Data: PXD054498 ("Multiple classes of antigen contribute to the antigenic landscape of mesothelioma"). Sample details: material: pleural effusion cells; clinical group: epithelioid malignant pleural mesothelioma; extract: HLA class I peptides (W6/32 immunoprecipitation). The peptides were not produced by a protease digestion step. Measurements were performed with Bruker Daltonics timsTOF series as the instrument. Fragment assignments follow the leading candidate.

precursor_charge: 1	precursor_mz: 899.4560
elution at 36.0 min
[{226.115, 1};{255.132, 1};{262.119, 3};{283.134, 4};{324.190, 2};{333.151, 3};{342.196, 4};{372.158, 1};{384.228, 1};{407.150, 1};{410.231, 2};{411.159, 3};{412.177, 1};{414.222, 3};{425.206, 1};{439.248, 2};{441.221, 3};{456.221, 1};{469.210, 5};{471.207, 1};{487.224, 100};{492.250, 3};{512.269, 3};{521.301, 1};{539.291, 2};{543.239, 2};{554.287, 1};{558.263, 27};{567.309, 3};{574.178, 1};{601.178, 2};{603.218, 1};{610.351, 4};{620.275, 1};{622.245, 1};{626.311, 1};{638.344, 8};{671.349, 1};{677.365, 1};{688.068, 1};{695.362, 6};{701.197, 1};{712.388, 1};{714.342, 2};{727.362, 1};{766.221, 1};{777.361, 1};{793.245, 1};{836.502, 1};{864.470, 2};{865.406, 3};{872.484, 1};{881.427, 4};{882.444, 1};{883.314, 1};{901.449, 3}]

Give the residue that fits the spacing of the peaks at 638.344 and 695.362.
It works out to 57.018, which fits glycine (G) (residue mass 57.021).

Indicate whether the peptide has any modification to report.
Negative.

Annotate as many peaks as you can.
487.224 y5, 558.263 y6, 638.344 b7, 695.362 b8, 881.427 precursor-18, 342.196 b3, 610.351 a7, 283.134 int. PGAG, 262.119 y2, 567.309 b6, 333.151 y3, 677.365 b8-18, 882.444 precursor-17, 372.158 y4-18, 671.349 y7, 226.115 int. APG

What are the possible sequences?
1. EVLAPGAGW	99%